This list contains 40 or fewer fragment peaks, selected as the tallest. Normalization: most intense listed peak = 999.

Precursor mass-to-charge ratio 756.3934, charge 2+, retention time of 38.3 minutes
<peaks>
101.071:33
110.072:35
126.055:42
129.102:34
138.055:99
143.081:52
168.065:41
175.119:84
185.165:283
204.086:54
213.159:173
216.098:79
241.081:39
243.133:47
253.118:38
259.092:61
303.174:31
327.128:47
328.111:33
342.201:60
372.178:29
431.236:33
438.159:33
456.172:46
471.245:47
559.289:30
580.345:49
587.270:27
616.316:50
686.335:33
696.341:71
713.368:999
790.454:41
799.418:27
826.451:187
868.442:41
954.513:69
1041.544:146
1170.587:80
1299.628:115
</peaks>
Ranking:
  VIEESQLPGQQQR (prob. 0.99)
Modifications: none
Calculated monoisotopic mass: 1510.7740 Da
Precursor error: -1.1 ppm
Share of listed intensity explained: 80%
Cleavages seen: 11 of 12
Species: Drosophila melanogaster
Order not fixed by the main ion series: V1-I2
What each peak is:
  175.119 y1+
  303.174 y2+
  431.236 y3+
  559.289 y4+
  616.316 y5+
  713.368 y6+
  826.451 y7+
  954.513 y8+
  1041.544 y9+
  1170.587 y10+
  1299.628 y11+
  213.159 b2+
  342.201 b3+
  471.245 b4+
  686.335 b6+
  799.418 b7+
  696.341 y6-NH3+
  185.165 a2+
  216.098 int SQ
  241.081 int EE-H2O
  243.133 int IE
  259.092 int EE
  372.178 int IEE
  101.071 imm. Q

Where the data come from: This sample is of Drosophila melanogaster origin. Proteins were digested with trypsin. MS/MS on Q Exactive, fragmentation by HCD.